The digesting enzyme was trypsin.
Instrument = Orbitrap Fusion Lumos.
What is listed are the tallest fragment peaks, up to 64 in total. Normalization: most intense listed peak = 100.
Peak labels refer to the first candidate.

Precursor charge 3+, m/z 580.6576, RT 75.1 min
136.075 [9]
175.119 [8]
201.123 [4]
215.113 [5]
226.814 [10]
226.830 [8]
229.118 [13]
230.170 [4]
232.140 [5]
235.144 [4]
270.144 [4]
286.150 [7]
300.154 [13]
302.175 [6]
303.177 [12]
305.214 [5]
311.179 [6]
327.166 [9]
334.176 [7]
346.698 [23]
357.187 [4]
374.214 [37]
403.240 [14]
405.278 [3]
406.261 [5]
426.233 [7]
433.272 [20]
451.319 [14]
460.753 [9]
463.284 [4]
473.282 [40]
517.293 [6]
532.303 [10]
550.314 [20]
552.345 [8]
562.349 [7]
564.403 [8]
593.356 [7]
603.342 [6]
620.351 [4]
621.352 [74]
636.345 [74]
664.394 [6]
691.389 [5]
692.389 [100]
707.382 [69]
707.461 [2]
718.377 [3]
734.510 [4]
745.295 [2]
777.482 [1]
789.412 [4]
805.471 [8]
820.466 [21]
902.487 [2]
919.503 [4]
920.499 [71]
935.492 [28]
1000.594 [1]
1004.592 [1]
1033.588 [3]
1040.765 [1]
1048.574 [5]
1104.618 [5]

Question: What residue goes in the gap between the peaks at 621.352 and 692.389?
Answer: It works out to 71.037, which fits alanine (A) (residue mass 71.037).

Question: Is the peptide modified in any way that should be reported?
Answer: Yes. Present: a TMTpro tag on the N-terminus.

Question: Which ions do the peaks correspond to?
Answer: b5 (692.389), y6 (636.345), b4 (621.352), b7 (920.499), y7 (707.382), y5 (473.282), y4 (374.214), y9 (935.492), y8 (820.466), b3 (550.314), int(LD) (229.118), int(ALD) (300.154), y3 (303.177), b3-18 (532.303), immonium Y (136.075), b6 (805.471), y1 (175.119), int(AYV) (334.176), a4 (593.356), y3-17 (286.150), b4-18 (603.342), a5 (664.394), b9 (1104.618), y2 (232.140), b1 (406.261), y2-17 (215.113), y10 (1048.574), tag ion (305.214), y4-17 (357.187), int(LD-28) (201.123), b2 (463.284), b8 (1033.588), b7-18 (902.487), a6 (777.482)

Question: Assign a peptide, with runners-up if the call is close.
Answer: {"[TMTpro]-TGSAALDLAYVAAGR": "99%"}

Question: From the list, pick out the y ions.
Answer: y1, y2, y3, y4, y5, y6, y7, y8, y9 and y10.

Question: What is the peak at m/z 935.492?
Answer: The peak at m/z 935.492 is y9: the last 9 residues (DLAYVAAGR), charge 1+.

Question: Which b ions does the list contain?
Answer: b1, b2, b3, b4, b5, b6, b7, b8 and b9.

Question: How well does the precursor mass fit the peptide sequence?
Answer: Compared with the calculated m/z (580.6586), the error amounts to -1.6 ppm.